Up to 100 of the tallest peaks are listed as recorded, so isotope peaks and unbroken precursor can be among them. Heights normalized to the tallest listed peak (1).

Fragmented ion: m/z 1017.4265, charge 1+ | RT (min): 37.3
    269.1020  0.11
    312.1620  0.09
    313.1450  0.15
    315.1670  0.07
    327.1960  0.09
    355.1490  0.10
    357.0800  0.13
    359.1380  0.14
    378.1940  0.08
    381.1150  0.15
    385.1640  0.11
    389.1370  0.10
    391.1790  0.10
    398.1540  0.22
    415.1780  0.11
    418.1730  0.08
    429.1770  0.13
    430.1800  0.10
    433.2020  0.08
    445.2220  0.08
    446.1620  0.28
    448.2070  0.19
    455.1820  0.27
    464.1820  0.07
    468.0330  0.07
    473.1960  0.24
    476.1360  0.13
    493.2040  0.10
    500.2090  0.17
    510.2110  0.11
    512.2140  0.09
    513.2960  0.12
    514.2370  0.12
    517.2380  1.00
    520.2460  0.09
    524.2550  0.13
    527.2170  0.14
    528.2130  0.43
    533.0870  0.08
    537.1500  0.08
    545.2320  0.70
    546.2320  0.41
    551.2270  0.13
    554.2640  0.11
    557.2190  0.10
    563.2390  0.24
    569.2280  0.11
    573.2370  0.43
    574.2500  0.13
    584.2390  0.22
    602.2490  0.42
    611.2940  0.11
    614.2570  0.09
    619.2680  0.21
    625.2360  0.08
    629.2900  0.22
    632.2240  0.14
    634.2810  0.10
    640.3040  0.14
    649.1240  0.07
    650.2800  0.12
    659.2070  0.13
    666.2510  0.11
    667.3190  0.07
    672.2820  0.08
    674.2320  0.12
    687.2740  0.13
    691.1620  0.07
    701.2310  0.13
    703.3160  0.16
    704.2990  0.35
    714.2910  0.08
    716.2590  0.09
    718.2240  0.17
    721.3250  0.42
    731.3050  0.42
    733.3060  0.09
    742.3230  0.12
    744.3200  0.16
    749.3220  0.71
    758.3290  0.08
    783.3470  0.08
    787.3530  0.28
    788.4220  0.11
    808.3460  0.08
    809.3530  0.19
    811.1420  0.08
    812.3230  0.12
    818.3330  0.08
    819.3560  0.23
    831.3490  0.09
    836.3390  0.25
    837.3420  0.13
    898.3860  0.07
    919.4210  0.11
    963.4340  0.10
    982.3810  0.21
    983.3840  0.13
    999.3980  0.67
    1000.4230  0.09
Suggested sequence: WSDGVGFSY - very strong
Formula: C48H60N10O15
Calculated monoisotopic mass: 1016.4240 Da
Error: -4.7 ppm
Intensity explained: 44%
Bond coverage: 8 of 8
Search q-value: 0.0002
Protein match: C-type mannose receptor 2 (MRC2, Q9UBG0)
Position in protein: 761-769
Organism: Homo sapiens
Order not fixed by the main ion series: none
Assigned peaks:
517.2380  a5
749.3220  b7
545.2320  b5
999.3980  prec-18
721.3250  a7
731.3050  b7-18
602.2490  b6
546.2320  b5 iso1
446.1620  b4
455.1820  y4-18
836.3390  b8
473.1960  y4
629.2900  y6
584.2390  b6-18
744.3200  y7
527.2170  b5-18
837.3420  b8 iso1
574.2500  a6
611.2940  y6-18
554.2640  y5-18
269.1020  y2
389.1370  b3
1000.4230  prec-17
831.3490  y8
808.3460  a8
418.1730  a4
818.3330  b8-18

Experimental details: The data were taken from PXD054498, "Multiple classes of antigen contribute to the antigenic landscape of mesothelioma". Origin (species): Homo sapiens. Proteolytic digestion was not part of the sample preparation. Tandem mass spectra were obtained on Bruker Daltonics timsTOF series.